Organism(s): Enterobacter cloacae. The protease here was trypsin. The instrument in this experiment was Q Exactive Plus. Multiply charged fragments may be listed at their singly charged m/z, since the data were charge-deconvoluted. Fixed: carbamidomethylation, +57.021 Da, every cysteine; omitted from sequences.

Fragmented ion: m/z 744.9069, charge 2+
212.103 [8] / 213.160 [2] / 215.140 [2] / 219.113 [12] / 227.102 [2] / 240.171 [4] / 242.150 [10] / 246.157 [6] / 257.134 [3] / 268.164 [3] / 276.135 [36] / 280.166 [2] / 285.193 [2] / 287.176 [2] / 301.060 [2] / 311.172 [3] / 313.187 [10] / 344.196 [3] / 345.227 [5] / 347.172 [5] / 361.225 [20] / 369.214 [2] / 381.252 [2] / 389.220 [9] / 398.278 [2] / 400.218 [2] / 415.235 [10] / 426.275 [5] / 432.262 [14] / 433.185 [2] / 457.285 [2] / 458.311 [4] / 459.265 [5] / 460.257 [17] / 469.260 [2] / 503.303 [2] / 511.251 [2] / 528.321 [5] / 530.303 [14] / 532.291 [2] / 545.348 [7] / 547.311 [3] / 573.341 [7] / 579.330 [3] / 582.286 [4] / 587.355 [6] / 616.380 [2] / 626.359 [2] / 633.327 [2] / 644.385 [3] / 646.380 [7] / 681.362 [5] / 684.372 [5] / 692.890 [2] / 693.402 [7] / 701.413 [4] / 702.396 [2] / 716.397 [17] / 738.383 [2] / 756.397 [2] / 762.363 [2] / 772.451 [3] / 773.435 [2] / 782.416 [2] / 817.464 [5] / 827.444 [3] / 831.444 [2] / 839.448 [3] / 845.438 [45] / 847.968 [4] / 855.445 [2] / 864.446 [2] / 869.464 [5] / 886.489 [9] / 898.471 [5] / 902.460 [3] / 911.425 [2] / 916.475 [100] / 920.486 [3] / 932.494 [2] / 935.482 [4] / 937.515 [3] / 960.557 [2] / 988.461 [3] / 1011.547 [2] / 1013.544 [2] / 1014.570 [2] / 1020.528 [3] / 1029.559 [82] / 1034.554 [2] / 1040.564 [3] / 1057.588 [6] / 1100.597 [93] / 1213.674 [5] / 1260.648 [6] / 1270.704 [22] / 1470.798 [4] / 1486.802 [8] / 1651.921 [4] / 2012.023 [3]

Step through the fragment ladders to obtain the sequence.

The precursor is at m/z 744.9069, its charge is 2+, and its neutral mass is 1487.799 Da.

The y ions, taken from the C-terminus, build up from water plus a proton (19.018):
y2 246.157: +227.139 = a gap, perhaps A + R, or L/I + N, or Q + V
y3 345.227: +99.070 = V
y4 458.311: +113.084 = L/I
y5 587.355: +129.044 = E
y6 716.397: +129.042 = E
y7 845.438: +129.041 = E
y8 916.475: +71.037 = A
y9 1029.559: +113.084 = L/I
y10 1100.597: +71.038 = A
y11 1213.674: +113.077 = L/I
y12 1270.704: +57.030 = G
Remaining mass between the last y ion and MH+: 218.10 = a gap, perhaps A + F

Take a proton (1.007) as the start and read the b series from the N-terminus:
b2 219.113: +218.106 = a gap, perhaps A + F
b3 276.135: +57.022 = G
b4 389.220: +113.085 = L/I
b5 460.257: +71.037 = A
b6 573.341: +113.084 = L/I
b? 902.460: +329.119 = an unassigned stretch

So far the sequence reads (218.106 Da)GLALAEEELV(227.139 Da), with masses in place of the unread parts. Mass does not tell L from I, so L stands for either.

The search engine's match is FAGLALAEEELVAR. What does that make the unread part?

Gap 218.106 -> FA (218.106)
Gap 227.139 -> AR (227.138)
Total: 1487.798 Da calculated, 1487.799 Da from the precursor.

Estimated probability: 99%
Assignments: 213.160 is internal LV, 219.113 is b2, 242.150 is internal AGL, 246.157 is y2, 276.135 is b3, 313.187 is internal AGLA, 345.227 is y3, 361.225 is a4, 389.220 is b4, 432.262 is a5, 458.311 is y4, 460.257 is b5, 545.348 is a6, 573.341 is b6, 587.355 is y5, 716.397 is y6, 845.438 is y7, 898.471 is y8-H2O, 902.460 is b9, 916.475 is y8, 1011.547 is y9-H2O, 1029.559 is y9, 1100.597 is y10, 1213.674 is y11, 1270.704 is y12